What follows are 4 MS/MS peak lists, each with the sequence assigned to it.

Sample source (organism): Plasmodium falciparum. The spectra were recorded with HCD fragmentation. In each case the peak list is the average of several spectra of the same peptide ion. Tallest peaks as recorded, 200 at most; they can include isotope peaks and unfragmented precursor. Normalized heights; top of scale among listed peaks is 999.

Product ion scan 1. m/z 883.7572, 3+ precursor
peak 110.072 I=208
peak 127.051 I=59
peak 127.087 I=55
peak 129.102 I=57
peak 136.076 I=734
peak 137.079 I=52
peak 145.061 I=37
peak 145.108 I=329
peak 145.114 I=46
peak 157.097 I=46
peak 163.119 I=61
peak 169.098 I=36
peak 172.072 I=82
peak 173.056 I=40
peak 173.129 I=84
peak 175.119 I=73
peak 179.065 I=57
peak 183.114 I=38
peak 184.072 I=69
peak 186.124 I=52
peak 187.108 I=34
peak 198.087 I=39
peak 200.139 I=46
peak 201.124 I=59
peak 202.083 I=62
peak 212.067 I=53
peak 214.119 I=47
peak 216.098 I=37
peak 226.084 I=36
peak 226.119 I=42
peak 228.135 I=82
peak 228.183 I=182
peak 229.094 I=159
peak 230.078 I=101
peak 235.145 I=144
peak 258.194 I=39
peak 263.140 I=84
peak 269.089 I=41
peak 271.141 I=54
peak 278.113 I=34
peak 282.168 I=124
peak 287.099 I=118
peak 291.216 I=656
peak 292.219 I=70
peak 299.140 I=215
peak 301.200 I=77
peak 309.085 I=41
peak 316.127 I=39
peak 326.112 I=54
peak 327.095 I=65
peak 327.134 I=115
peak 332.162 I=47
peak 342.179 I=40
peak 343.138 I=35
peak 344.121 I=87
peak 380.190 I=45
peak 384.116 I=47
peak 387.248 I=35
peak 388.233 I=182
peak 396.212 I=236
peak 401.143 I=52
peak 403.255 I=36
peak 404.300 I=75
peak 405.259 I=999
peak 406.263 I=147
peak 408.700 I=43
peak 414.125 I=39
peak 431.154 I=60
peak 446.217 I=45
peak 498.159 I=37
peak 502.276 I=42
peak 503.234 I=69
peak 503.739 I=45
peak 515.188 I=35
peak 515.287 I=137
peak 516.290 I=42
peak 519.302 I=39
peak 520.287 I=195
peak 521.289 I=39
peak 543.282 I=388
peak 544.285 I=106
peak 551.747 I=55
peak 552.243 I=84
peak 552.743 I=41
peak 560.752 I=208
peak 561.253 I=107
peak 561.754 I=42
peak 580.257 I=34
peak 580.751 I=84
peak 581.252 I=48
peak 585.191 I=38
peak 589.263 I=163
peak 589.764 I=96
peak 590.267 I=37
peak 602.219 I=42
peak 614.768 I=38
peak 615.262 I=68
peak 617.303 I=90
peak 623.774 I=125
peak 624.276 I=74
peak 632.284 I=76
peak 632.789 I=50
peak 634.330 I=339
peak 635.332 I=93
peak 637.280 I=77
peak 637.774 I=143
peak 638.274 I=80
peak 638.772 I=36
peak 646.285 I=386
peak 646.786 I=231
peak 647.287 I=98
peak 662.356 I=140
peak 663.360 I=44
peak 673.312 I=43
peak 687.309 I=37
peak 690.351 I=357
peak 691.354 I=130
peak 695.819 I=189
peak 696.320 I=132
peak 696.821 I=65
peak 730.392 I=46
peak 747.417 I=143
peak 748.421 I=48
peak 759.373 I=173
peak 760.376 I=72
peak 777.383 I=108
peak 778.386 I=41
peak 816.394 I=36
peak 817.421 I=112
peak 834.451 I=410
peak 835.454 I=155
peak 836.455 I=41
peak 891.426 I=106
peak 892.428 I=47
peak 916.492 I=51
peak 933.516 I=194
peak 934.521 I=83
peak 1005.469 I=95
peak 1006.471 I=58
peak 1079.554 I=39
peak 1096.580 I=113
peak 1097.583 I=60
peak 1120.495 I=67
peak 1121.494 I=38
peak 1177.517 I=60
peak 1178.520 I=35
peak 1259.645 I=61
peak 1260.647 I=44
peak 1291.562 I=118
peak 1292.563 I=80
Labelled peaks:
y1 +K[iTRAQ4plex] 291.216
y2 +N 405.259
y3 +D 520.287
y4 +N 634.330
y5 +L 747.417
y6 +S 834.451
y7 +V 933.516
y8 +Y 1096.580
y9 +Y 1259.645
b1 +[iTRAQ4plex]-H 282.168
b2 +N 396.212
b3 +F 543.282
b4 +F 690.351
b5 +S 777.383
b7 +GG 891.426
b7^2 446.217
b8 +N 1005.469
b8^2 503.234
b9 +D 1120.495
b9^2 560.752
b10 +G 1177.517
b10^2 589.263
b11 +N 1291.562
b11^2 646.285
b12^2 +V 695.819
y2-H2O 387.248
y2-NH3 388.233
y3-H2O 502.276
y4-NH3 617.303
y5-NH3 730.392
y6-NH3 817.421
y7-NH3 916.492
y8-NH3 1079.554
b3-H2O^2 263.140
b5-H2O 759.373
b5-H2O^2 380.190
b6-H2O 816.394
b6-H2O^2 408.700
b9-H2O^2 551.747
b9-NH3^2 552.243
b10-H2O^2 580.257
b10-NH3^2 580.751
b11-H2O^2 637.280
b11-NH3^2 637.774
b12-NH3^2 687.309
a3 515.287
a4 662.356
SG-H2O internal 127.051
SG internal 145.061
VS-H2O internal 169.098
GN internal 172.072
DG internal 173.056
SL-CO internal 173.129
SL-H2O internal 183.114
SGG-H2O internal 184.072
NV-CO internal 186.124
VS internal 187.108
LN-CO internal 200.139
SL internal 201.124
SGG internal 202.083
NV internal 214.119
LN internal 228.135
GGN internal 229.094
ND internal 230.078
GNV internal 271.141
GND internal 287.099
YY-CO internal 299.140
SGGN internal 316.127
YY internal 327.134
NDN internal 344.121
NDGN internal 401.143
imm H 110.072
imm Y 136.076
whole tag 145.108
imm Y iso1 137.079
y1 iso1 292.219
y2 iso1 406.263
b8^2 iso1 503.739
a3 iso1 516.290
y3 iso1 521.289
b3 iso1 544.285
b9-NH3^2 iso1 552.743
b9^2 iso1 561.253
b9^2 iso2 561.754
b10-NH3^2 iso1 581.252
b10^2 iso1 589.764
b10^2 iso2 590.267
y4 iso1 635.332
b11-NH3^2 iso1 638.274
b11-NH3^2 iso2 638.772
b11^2 iso1 646.786
b11^2 iso2 647.287
a4 iso1 663.360
b4 iso1 691.354
b12^2 iso1 696.320
b12^2 iso2 696.821
y5 iso1 748.421
b5-H2O iso1 760.376
b5 iso1 778.386
y6 iso1 835.454
y6 iso2 836.455
b7 iso1 892.428
y7 iso1 934.521
b8 iso1 1006.471
y8 iso1 1097.583
b9 iso1 1121.494
b10 iso1 1178.520
y9 iso1 1260.647
b11 iso1 1292.563
ID: [iTRAQ4plex]-HNFFSGGNDGNVYYVSLNDNK[iTRAQ4plex] (confidence 99%)
Cleavages seen: 19 of 20

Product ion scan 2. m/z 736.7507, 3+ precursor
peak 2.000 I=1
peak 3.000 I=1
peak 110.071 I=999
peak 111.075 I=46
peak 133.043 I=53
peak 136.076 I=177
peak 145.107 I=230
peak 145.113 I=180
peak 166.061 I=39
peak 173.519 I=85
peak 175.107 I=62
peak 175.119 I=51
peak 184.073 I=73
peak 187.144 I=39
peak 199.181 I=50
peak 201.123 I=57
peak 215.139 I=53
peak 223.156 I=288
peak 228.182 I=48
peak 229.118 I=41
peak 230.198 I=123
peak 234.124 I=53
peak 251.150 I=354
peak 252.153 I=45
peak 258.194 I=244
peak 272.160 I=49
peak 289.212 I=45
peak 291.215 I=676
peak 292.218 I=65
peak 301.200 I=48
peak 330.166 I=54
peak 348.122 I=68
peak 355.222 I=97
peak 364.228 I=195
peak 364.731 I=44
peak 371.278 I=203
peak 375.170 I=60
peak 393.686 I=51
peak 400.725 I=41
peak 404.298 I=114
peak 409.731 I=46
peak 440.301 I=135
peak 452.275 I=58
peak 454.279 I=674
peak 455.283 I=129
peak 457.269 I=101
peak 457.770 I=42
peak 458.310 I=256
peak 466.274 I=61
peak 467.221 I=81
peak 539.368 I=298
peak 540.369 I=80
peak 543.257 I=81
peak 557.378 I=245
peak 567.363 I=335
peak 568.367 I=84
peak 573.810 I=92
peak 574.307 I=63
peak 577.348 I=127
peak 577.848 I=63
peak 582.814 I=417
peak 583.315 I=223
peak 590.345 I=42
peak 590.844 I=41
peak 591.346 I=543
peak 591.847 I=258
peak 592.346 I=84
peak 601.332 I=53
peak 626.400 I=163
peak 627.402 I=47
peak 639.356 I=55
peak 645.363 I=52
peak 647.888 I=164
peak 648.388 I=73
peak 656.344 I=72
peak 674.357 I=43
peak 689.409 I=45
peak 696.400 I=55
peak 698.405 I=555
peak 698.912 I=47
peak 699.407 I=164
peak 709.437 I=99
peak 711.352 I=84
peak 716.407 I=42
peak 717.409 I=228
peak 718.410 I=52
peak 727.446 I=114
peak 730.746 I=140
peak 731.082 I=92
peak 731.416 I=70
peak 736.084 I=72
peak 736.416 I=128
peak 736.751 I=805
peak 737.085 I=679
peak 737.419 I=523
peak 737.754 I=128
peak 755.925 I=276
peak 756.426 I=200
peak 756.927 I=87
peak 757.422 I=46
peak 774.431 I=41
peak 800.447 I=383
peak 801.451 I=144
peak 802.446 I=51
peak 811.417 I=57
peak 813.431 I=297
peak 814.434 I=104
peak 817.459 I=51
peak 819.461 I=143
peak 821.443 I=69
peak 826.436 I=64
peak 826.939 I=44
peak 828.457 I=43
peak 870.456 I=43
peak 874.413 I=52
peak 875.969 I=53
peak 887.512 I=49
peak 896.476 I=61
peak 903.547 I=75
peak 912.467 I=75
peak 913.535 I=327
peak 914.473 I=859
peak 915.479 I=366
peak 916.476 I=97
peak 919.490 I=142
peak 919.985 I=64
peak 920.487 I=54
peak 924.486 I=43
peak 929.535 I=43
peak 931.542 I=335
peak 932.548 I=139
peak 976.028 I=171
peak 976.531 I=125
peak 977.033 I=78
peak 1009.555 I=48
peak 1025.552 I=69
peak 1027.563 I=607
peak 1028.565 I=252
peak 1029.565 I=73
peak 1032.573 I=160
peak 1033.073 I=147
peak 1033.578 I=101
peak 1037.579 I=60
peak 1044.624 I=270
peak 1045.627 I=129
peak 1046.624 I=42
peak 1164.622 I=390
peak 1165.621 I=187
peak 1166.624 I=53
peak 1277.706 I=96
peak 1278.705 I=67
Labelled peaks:
y1 +K[iTRAQ4plex] 291.215
y2 +Y 454.279
y3 +L 567.363
y4 +M 698.405
y5 +D 813.431
y6 +T 914.473
y7 +L 1027.563
y8 +H 1164.622
y8^2 582.814
y9 +L 1277.706
y9^2 639.356
y12^2 +C[Carbamidomethyl]TL 826.436
y13^2 +V 875.969
y14^2 +S 919.490
y15^2 +I 976.028
b1 +[iTRAQ4plex]-I 258.194
b2 +I 371.278
b3 +S 458.310
b4 +V 557.378
b5 +C[Carbamidomethyl] 717.409
b7 +TL 931.542
b8 +L 1044.624
b9^2 +H 591.346
b10^2 +L 647.888
b12^2 +TD 755.925
b13^2 +M 821.443
y6-H2O 896.476
y7-H2O 1009.555
y8-H2O^2 573.810
b3-H2O 440.301
b4-H2O 539.368
b6-H2O 800.447
b7-H2O 913.535
b11-H2O^2 689.409
a1 230.198
a7 903.547
precursor-H2O^3 730.746
precursor^3 736.751
TL-CO internal 187.144
IS internal 201.123
TL internal 215.139
LH-CO internal 223.156
LH internal 251.150
LTD internal 330.166
TDM internal 348.122
LLH internal 364.228
C[Carbamidomethyl]TL internal 375.170
HLTD internal 467.221
imm H 110.071
imm C(cam) 133.043
imm Y 136.076
whole tag 145.107
imm H iso1 111.075
LH internal iso1 252.153
y1 iso1 292.218
y2 iso1 455.283
b4-H2O iso1 540.369
y3 iso1 568.367
y8-H2O^2 iso1 574.307
y8^2 iso1 583.315
b9^2 iso1 591.847
b9^2 iso2 592.346
b10^2 iso1 648.388
y4 iso1 699.407
b5 iso1 718.410
precursor-H2O^3 iso1 731.082
precursor-H2O^3 iso2 731.416
precursor^3 iso1 737.085
precursor^3 iso2 737.419
precursor^3 iso3 737.754
b12^2 iso1 756.426
b12^2 iso2 756.927
b12^2 iso3 757.422
b6-H2O iso1 801.451
b6-H2O iso2 802.446
y5 iso1 814.434
y12^2 iso1 826.939
y6 iso1 915.479
y6 iso2 916.476
y14^2 iso1 919.985
y14^2 iso2 920.487
b7 iso1 932.548
y15^2 iso1 976.531
y15^2 iso2 977.033
y7 iso1 1028.565
y7 iso2 1029.565
b8 iso1 1045.627
b8 iso2 1046.624
y8 iso1 1165.621
y8 iso2 1166.624
y9 iso1 1278.705
ID: [iTRAQ4plex]-IISVC[Carbamidomethyl]TLLHLTDMLYK[iTRAQ4plex] (confidence 99%)
Cleavages seen: 14 of 15

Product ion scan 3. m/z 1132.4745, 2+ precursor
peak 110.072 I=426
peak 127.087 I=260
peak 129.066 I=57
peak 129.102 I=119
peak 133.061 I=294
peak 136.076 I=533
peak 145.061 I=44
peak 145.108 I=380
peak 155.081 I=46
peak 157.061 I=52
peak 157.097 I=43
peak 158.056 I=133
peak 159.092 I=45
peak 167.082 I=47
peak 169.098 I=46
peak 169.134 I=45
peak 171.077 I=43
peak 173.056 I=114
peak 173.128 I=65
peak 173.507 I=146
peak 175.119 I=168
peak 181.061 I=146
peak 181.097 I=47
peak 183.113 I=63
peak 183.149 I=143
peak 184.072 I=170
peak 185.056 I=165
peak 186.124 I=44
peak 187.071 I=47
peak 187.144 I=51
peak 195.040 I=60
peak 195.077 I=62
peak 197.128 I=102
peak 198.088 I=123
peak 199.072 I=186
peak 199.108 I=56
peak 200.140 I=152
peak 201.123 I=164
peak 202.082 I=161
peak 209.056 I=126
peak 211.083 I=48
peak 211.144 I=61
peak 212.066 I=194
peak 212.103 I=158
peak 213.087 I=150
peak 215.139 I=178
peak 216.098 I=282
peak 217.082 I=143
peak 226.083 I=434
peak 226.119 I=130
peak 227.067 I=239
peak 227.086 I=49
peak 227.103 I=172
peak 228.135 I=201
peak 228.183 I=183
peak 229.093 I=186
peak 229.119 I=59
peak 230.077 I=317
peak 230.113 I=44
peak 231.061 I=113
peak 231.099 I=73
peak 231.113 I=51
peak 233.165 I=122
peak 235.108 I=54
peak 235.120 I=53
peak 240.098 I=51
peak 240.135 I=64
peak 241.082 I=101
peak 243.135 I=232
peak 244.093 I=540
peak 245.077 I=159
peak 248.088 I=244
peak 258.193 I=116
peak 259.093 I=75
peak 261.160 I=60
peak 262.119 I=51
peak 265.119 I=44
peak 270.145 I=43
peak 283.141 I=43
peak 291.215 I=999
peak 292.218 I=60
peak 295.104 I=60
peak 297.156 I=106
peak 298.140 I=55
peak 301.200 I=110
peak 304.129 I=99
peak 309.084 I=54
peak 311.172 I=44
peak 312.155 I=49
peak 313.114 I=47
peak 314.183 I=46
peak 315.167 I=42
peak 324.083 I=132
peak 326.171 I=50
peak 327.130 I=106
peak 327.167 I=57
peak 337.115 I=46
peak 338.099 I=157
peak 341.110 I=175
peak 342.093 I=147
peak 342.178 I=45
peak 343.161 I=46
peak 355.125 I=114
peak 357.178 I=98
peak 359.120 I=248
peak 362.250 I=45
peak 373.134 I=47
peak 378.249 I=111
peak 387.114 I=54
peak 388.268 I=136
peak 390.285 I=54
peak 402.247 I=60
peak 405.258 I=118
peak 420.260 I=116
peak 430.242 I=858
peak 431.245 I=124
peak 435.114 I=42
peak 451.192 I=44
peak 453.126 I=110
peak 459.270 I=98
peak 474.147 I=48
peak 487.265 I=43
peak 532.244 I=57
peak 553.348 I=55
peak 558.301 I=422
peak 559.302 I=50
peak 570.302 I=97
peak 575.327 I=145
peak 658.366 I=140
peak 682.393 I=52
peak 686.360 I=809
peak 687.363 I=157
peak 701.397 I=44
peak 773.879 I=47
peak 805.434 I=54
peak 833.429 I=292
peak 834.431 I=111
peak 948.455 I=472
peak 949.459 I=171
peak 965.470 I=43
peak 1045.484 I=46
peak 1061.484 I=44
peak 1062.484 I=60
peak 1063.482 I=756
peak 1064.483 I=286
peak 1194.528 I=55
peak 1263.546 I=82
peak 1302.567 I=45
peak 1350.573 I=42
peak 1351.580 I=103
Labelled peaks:
y1 +N 133.061
y2 +D 248.088
b1 +[iTRAQ4plex]-L 258.193
b3 +GD 430.242
b4 +Q 558.301
b5 +Q 686.360
b6 +F 833.429
b7 +D 948.455
b8 +D 1063.482
y2-H2O 230.077
y2-NH3 231.061
y3-H2O 359.120
y4-NH3 474.147
a3 402.247
a5 658.366
a6 805.434
ENE-H2O internal 355.125
LEN internal 357.178
ENE internal 373.134
whole tag 145.108
b3 iso1 431.245
b4 iso1 559.302
b5 iso1 687.363
b6 iso1 834.431
b7 iso1 949.459
b8 iso1 1064.483
ID: [iTRAQ4plex]-LGDQQFDDM[Oxidation]SSFLENEDN (confidence 99%)
Cleavages seen: 9 of 17

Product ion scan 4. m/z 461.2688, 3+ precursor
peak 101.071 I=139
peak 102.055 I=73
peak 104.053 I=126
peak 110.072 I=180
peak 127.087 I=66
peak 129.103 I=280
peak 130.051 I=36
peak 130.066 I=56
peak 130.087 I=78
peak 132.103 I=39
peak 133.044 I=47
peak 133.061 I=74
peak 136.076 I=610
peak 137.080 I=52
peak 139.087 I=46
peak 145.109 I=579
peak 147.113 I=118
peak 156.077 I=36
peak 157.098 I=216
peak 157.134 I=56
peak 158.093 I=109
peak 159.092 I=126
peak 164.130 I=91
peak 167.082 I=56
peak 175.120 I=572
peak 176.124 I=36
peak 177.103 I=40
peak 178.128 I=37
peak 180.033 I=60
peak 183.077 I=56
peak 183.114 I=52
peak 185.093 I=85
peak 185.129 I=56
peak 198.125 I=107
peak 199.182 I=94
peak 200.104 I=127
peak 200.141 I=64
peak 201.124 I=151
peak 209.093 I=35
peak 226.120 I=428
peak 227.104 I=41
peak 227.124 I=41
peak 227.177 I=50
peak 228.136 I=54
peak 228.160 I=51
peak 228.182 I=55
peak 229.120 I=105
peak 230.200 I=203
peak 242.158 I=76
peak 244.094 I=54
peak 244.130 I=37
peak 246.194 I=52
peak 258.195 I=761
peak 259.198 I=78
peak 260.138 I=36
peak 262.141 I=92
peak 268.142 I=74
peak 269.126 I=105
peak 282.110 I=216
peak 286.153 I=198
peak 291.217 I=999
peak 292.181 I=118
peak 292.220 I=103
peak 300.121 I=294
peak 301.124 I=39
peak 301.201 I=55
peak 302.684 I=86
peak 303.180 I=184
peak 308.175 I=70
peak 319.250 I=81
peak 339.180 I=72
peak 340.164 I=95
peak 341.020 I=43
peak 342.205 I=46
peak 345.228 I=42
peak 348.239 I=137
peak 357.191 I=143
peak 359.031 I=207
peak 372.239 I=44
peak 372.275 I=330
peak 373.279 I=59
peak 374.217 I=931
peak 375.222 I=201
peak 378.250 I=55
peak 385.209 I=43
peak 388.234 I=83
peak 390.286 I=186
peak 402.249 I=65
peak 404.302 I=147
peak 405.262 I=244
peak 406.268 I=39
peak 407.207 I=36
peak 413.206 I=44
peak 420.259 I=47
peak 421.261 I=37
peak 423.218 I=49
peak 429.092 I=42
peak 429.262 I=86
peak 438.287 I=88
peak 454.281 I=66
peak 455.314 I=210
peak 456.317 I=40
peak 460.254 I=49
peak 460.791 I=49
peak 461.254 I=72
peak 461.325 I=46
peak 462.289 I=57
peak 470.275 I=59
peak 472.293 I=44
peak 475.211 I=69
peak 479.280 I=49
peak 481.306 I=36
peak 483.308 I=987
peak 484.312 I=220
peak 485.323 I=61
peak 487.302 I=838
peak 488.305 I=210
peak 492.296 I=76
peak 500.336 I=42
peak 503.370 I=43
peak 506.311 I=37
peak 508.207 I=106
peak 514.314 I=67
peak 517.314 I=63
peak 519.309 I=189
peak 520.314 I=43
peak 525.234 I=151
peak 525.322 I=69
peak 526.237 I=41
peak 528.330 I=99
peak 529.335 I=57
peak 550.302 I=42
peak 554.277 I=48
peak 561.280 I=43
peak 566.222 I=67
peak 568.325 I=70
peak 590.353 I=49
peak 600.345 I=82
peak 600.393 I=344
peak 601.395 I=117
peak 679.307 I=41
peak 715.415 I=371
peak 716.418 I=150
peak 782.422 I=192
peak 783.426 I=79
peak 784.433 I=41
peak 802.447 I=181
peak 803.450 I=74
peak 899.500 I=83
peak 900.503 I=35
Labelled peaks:
y1 +R 175.120
y2 +Q 303.180
y3 +A 374.217
y4 +L 487.302
y5 +L 600.393
y6 +D 715.415
y7 +S 802.447
y8 +P 899.500
b1 +[iTRAQ4plex]-L 258.195
b3 +PQ 483.308
b6 +PSD 782.422
y1-NH3 158.093
y2-NH3 286.153
y3-NH3 357.191
y4-NH3 470.275
y5-NH3^2 292.181
a1 230.200
a3 455.314
PSD-H2O internal 282.110
PSD internal 300.121
DLL internal 342.205
PSDL internal 413.206
PQPSD internal 525.234
imm Q 101.071
whole tag 145.109
y1 iso1 176.124
b1 iso1 259.198
PSD internal iso1 301.124
y3 iso1 375.222
a3 iso1 456.317
b3 iso1 484.312
b3 iso2 485.323
y4 iso1 488.305
PQPSD internal iso1 526.237
y5 iso1 601.395
y6 iso1 716.418
b6 iso1 783.426
b6 iso2 784.433
y7 iso1 803.450
y8 iso1 900.503
ID: [iTRAQ4plex]-LPQPSDLLAQR (confidence 99%)
Cleavages seen: 9 of 10